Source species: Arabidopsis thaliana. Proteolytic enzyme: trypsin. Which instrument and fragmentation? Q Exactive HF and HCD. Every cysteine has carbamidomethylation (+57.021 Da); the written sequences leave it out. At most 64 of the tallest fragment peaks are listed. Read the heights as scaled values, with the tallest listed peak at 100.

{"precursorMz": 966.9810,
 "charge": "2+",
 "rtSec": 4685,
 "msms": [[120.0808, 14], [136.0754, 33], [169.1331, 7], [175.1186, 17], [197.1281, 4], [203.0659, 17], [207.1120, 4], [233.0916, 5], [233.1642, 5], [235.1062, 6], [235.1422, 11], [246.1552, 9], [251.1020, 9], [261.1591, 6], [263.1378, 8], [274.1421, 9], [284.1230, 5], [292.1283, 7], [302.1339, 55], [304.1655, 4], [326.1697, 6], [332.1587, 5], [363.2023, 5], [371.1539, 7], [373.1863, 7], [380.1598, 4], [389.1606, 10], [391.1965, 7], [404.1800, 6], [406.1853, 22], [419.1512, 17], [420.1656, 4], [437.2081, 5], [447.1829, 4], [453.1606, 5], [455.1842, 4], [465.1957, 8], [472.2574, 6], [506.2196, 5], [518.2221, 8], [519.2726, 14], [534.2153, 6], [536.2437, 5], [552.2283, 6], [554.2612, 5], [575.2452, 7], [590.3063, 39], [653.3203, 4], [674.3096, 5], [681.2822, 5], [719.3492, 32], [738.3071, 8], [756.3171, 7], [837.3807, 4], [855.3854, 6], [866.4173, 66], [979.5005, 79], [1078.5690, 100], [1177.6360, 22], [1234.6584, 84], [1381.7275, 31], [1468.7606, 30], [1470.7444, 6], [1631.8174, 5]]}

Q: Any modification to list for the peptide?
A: None.

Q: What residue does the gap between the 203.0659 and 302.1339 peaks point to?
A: The distance between the peaks is 99.0680, which fits the residue mass of valine (V), 99.0684.

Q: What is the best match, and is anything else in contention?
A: SDVYSFGVVLFEALCAR
Probability: 0.99

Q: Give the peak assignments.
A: 120.0808 (F immonium) | 136.0754 (Y immonium) | 175.1186 (y(1)) | 203.0659 (b(2)) | 207.1120 (int(SF-CO)) | 233.0916 (int(YS-H2O)) | 233.1642 (int(LF-CO)) | 235.1062 (int(SF)) | 235.1422 (int(VY-CO)) | 246.1552 (y(2)) | 251.1020 (int(YS)) | 261.1591 (int(LF)) | 263.1378 (int(VY)) | 274.1421 (a(3)) | 284.1230 (b(3)-H2O) | 292.1283 (int(SFG)) | 302.1339 (b(3)) | 304.1655 (int(FGV)) | 389.1606 (y(3)-NH3) | 391.1965 (int(SFGV)) | 406.1853 (y(3)) | 447.1829 (b(4)-H2O) | 465.1957 (b(4)) | 519.2726 (y(4)) | 534.2153 (b(5)-H2O) | 552.2283 (b(5)) | 590.3063 (y(5)) | 681.2822 (b(6)-H2O) | 719.3492 (y(6)) | 738.3071 (b(7)-H2O) | 756.3171 (b(7)) | 837.3807 (b(8)-H2O) | 855.3854 (b(8)) | 866.4173 (y(7)) | 979.5005 (y(8)) | 1078.5690 (y(9)) | 1177.6360 (y(10)) | 1234.6584 (y(11)) | 1381.7275 (y(12)) | 1468.7606 (y(13)) | 1631.8174 (y(14))

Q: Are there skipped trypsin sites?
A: There are none.

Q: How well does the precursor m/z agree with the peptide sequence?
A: The calculated value is m/z 966.9798, and the resulting error is +1.2 ppm.